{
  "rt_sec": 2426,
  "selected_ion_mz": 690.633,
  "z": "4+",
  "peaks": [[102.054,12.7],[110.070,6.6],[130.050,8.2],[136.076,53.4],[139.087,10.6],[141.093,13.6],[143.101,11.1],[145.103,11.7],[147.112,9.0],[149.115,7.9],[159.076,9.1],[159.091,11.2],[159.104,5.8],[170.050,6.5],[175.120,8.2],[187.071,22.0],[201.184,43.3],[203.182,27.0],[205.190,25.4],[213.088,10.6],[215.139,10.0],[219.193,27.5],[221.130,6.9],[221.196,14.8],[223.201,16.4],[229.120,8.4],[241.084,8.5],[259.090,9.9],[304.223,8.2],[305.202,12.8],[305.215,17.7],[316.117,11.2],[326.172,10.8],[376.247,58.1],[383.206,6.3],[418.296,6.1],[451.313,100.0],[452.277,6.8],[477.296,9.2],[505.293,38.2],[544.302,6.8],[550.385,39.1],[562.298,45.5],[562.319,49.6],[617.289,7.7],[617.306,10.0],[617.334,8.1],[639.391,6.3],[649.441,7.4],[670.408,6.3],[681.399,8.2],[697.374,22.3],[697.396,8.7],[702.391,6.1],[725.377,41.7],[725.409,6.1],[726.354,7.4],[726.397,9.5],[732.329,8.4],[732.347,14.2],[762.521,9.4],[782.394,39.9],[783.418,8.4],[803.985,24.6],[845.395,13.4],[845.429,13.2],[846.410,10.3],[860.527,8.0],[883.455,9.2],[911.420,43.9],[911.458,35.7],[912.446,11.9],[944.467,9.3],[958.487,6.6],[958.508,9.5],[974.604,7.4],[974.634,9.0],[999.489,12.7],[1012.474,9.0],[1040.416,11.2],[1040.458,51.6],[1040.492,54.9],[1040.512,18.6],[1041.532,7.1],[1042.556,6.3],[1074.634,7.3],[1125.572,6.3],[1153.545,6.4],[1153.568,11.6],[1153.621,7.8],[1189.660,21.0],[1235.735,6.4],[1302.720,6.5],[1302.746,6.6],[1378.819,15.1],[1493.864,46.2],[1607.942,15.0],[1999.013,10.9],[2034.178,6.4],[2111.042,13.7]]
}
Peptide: (itraq8)-AEGYGEELLDTFRPDIVVK(itraq8)
Assignment confidence: very high, 99%
Intensity explained: 48%
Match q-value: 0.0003
Organism: Felis catus
Measured neutral mass: 2758.503 Da
Interpreted peaks:
102.054: Imm-E
136.076: Imm-Y
159.076: int. EG-CO
187.071: int. EG
213.088: int. PD
229.120: int. LD
259.090: int. EE
305.215: whole tag
326.172: int. PDI
376.247: b1
451.313: y1
477.296: a2
505.293: b2
544.302: b3-H2O
550.385: y2
562.319: b3
639.391: y8^2
681.399: y9-NH3^2
725.377: b4
782.394: b5
803.985: y11^2
860.527: y12^2
911.458: b6
974.604: y6
999.489: b15^2
1040.492: b7
1125.572: a8
1153.568: b8
1378.819: y9
1493.864: y10
2111.042: b16

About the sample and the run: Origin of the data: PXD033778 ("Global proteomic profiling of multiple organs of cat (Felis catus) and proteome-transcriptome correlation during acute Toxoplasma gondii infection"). Source species: Felis catus. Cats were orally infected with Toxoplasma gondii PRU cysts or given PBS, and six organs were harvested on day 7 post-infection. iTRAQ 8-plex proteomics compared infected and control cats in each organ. Recorded for this sample: time: 7 days post-infection. Digestion protease: trypsin. What were the spectra measured on? TripleTOF 5600.